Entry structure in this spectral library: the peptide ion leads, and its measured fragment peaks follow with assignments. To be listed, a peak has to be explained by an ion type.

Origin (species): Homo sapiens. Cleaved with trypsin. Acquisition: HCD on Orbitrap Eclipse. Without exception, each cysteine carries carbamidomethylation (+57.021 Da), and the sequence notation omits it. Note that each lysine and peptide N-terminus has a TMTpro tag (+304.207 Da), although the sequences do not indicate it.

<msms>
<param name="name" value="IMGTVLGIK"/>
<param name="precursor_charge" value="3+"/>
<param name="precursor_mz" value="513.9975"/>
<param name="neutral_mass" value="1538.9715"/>
<x>305.214 390.303 418.298 433.308 451.320 549.338 564.404 606.360 621.425 679.413 689.397 707.407 734.509 778.482 806.477</x>
<relInt>102 124 741 90 1000 152 180 238 556 169 537 784 164 97 415</relInt>
<label>"cleaved tag" "a1" "b1" "y1-H2O" "y1" "b2" "y2" "b3" "y3" "a4" "b4-H2O" "b4" "y4" "a5" "b5"</label>
</msms>
Certainty: 0.99

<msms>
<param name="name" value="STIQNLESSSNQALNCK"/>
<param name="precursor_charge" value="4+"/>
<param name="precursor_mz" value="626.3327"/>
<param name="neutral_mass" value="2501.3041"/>
<x>200.138 228.133 243.108 243.133 305.213 306.177 339.165 357.175 363.199 392.245 451.318 465.297 475.282 493.292 578.381 588.366 606.376 611.348 708.364 725.391 734.434 821.447 831.451 838.475 848.476 909.512 961.562 1090.606</x>
<relInt>98 92 255 62 252 113 71 62 63 133 806 67 276 886 154 107 1000 539 173 886 611 79 92 300 492 252 65 80</relInt>
<label>"int. NL-CO" "int. NL" "int. QN" "int. LE" "cleaved tag" "y2 2+" "int. NLE-H2O" "int. NLE" "y3 2+" "b1" "y1" "a2" "b2-H2O" "b2" "a3" "b3-H2O" "b3" "y2" "y3-NH3" "y3" "b4" "y4-NH3" "b5-NH3" "y4" "b5" "y5" "b6" "b7"</label>
</msms>
Certainty: 0.99

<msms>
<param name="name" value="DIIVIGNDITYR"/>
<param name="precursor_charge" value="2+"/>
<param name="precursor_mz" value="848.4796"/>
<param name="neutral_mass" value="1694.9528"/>
<x>136.075 175.118 305.213 420.239 422.201 439.228 533.323 552.312 646.406 745.474 838.401 858.556 951.485 1050.552 1163.632 1276.720</x>
<relInt>148 556 360 883 147 154 492 1000 614 489 151 143 152 241 166 203</relInt>
<label>"Imm-Y" "y1" "cleaved tag" "b1" "y3-NH3" "y3" "b2" "y4" "b3" "b4" "y7" "b5" "y8" "y9" "y10" "y11"</label>
</msms>
Certainty: 0.99

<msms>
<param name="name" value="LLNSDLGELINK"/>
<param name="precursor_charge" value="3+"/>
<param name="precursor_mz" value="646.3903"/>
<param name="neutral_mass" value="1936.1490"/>
<x>300.155 305.214 390.303 418.298 451.320 531.382 565.362 678.447 791.527 847.484 1017.585 1146.633</x>
<relInt>96 359 117 576 411 308 1000 256 109 999 159 422</relInt>
<label>"int. LGE" "cleaved tag" "a1" "b1" "y1" "b2" "y2" "y3" "y4" "b5" "b7" "b8"</label>
</msms>
Certainty: 0.99